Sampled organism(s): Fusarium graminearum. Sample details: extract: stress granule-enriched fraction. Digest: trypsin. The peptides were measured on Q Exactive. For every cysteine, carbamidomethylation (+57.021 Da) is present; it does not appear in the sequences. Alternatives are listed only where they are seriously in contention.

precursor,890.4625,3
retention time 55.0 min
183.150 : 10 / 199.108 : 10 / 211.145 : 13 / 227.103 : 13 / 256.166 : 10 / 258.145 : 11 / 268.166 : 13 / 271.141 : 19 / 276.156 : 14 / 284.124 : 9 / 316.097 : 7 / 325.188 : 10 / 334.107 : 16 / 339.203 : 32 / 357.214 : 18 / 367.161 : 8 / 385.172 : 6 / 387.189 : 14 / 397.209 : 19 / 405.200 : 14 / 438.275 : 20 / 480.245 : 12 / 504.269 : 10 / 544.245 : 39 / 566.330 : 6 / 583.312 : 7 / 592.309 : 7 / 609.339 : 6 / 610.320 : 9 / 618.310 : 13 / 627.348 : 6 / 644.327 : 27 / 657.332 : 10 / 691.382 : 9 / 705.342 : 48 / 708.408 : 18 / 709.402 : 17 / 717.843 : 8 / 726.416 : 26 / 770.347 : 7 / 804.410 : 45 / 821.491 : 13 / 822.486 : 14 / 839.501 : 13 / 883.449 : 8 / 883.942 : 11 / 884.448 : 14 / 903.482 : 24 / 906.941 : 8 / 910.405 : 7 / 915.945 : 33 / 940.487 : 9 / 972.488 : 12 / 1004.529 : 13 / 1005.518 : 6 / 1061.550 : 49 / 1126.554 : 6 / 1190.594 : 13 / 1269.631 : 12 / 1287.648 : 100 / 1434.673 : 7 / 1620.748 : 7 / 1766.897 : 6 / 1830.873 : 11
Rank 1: AALTVGNVLPLGEM(ox)PEGTVVSNVEEK (99%)
Modified residues: oxidation on M14
Elemental formula: C115H193N29O41S
Calculated monoisotopic mass: 2668.3629 Da
Bonds covered: 18 of 25
Precursor neutral mass: 2668.366 Da
Order not fixed by the main ion series: A1-L3, V5-N7, P10-L11, G12-E13, E25-K26
Fragment assignments:
276.156: y2
405.200: y3
504.269: y4
618.310: y5
705.342: y6
804.410: y7
903.482: y8
1004.529: y9
1061.550: y10
1190.594: y11
1287.648: y12
644.327: y12^2
1434.673: y13
717.843: y13^2
1620.748: y15
1830.873: y17
915.945: y17^2
972.488: y18^2
256.166: b3
357.214: b4
627.348: b7
726.416: b8
839.501: b9
1766.897: b18
258.145: y2-H2O
387.189: y3-H2O
1269.631: y12-H2O
883.942: y17-CH4SO^2
906.941: y17-H2O^2
940.487: y18-CH4SO^2
339.203: b4-H2O
438.275: b5-H2O
609.339: b7-H2O
610.320: b7-NH3
708.408: b8-H2O
821.491: b9-H2O
183.150: int. LP-CO
199.108: int. PE-CO
211.145: int. LP
227.103: int. PE
268.166: int. PLG
271.141: int. VGN
284.124: int. PEG
316.097: int. GEM(ox)-H2O
334.107: int. GEM(ox)
385.172: int. PEGT
397.209: int. PLGE
544.245: int. PLGEM(ox)
583.312: int. PEGTVV
884.448: y17-CH4SO^2 isotope